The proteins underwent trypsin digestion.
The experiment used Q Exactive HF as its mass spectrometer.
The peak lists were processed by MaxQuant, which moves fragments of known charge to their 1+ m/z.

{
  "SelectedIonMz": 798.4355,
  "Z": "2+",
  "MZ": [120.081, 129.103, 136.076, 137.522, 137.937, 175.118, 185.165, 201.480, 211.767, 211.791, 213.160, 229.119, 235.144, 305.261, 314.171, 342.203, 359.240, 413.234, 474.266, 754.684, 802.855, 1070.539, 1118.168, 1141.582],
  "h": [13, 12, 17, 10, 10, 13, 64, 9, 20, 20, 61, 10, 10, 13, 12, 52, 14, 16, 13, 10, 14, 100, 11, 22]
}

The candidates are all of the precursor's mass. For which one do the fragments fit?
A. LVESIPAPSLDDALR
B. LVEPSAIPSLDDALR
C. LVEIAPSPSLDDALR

Final answer: C, LVEIAPSPSLDDALR. How many b and y ions match? 5 for A, 5 for B and 7 for C.

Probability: 99%
Peak annotations:
y1	175.118
a2	185.165
b2	213.160
int. VE	229.119
int. EIA	314.171
b3	342.203
y3	359.240
y4	474.266
y10	1070.539
y11	1141.582